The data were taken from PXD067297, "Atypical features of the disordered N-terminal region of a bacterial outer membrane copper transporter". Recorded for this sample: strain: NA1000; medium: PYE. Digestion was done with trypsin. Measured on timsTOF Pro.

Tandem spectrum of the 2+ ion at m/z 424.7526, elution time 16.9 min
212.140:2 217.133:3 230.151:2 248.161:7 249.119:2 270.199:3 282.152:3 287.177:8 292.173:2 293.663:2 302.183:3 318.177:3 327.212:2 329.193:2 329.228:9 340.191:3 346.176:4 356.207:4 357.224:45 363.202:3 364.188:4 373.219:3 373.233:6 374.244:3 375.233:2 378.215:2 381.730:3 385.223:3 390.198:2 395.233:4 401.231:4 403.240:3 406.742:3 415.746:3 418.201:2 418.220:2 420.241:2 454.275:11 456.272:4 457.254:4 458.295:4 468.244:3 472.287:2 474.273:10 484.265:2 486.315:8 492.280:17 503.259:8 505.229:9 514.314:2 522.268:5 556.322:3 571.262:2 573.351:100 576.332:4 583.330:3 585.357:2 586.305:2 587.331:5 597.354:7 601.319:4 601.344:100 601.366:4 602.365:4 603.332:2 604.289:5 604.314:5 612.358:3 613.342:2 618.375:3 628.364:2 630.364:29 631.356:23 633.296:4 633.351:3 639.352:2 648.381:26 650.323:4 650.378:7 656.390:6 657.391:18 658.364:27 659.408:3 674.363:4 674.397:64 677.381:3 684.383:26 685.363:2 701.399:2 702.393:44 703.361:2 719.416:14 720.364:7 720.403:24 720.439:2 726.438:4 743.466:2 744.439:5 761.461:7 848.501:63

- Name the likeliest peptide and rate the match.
  SLRPFTK (firm)

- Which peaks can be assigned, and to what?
  601.344 is b5; 573.351 is a5; 674.397 is a6; 848.501 is precursor; 357.224 is b3; 702.393 is b6; 630.364 is y5-H2O; 648.381 is y5; 684.383 is b6-H2O; 631.356 is y5-NH3; 492.280 is y4; 454.275 is b4; 474.273 is y4-H2O; 329.228 is a3; 761.461 is y6; 248.161 is y2; 744.439 is y6-NH3; 401.231 is internal-RPF; 346.176 is internal-PFT; 395.233 is y3; 415.746 is precursor-H2O++; 583.330 is b5-H2O; 230.151 is y2-H2O; 514.314 is internal-LRPF; 292.173 is b5-H2O++; 685.363 is b6-NH3

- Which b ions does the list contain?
  b3, b4, b5 and b6.